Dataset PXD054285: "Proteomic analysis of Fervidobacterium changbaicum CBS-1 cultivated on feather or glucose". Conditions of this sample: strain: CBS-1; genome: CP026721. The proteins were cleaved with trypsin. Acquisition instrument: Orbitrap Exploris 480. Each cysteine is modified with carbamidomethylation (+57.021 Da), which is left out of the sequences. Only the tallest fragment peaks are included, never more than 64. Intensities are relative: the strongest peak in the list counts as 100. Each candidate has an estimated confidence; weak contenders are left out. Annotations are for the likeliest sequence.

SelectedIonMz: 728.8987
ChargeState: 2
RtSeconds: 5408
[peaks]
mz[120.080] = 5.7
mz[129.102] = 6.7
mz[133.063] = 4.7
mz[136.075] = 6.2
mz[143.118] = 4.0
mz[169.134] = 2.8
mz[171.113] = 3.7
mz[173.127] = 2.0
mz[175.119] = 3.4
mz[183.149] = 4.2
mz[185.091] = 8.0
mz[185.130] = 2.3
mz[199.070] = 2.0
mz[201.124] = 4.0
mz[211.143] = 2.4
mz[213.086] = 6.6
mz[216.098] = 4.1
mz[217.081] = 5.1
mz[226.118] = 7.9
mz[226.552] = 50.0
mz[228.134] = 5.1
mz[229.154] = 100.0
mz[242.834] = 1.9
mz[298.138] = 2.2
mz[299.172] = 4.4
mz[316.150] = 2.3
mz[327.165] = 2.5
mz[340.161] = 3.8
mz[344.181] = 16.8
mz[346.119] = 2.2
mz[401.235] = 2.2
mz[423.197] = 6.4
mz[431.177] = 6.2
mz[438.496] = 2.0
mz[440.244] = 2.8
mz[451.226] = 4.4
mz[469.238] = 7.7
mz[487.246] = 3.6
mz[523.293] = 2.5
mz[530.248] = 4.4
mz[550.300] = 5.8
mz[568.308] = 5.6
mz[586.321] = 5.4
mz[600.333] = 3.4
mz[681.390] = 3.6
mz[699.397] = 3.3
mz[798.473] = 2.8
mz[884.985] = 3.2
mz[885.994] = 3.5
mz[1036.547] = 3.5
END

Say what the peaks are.
y2	229.154
y3	344.181
internal DP-CO	185.091
b6-H2O	469.238
internal DP	213.086
internal SEVD	431.177
b7-H2O	568.308
b7	586.321
internal SE	217.081
b3	228.134
b4	299.172
internal GAS	216.098
internal TV	201.124
a2	143.118
b2	171.113
b8-H2O	681.390
b6	487.246
b8	699.397
b9	798.473
y2-H2O	211.143
internal VSE	316.150
internal VSE-H2O	298.138
internal TV-CO	173.127
internal SE-H2O	199.070

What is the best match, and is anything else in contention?
VAGASTVIVSEVDPL
How sure: 0.99
Other possibilities: none close